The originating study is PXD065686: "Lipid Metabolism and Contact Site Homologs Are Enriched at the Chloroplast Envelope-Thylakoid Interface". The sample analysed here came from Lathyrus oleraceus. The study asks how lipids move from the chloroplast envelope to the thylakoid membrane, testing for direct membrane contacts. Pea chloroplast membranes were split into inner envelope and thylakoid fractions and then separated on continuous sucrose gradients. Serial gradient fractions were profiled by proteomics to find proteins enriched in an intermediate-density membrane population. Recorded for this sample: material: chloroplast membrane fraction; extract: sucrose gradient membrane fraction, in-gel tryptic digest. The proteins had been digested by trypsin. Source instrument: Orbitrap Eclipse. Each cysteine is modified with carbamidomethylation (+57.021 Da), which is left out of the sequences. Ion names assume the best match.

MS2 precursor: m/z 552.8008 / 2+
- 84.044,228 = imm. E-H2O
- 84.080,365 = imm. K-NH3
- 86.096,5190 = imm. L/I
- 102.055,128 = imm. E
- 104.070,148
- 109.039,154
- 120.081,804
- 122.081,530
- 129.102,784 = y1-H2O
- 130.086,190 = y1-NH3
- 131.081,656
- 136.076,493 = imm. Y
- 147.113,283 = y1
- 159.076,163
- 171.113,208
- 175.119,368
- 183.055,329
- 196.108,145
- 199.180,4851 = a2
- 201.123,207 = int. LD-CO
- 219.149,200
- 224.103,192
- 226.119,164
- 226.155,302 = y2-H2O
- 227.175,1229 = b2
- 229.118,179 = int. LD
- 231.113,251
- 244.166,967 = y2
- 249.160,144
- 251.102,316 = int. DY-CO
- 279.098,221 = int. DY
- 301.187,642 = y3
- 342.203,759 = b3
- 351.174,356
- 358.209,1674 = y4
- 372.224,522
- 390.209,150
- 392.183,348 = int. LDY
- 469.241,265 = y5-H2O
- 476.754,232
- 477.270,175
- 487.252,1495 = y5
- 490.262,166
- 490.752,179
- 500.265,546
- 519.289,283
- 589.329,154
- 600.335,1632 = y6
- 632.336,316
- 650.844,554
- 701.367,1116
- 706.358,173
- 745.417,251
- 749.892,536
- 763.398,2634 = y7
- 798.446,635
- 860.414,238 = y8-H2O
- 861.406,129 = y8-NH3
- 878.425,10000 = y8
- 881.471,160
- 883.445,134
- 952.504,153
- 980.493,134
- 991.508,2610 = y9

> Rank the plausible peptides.
1) ILDYIEGGPK (firm, 99%)

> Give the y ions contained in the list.
y1, y2, y3, y4, y5, y6, y7, y8 and y9.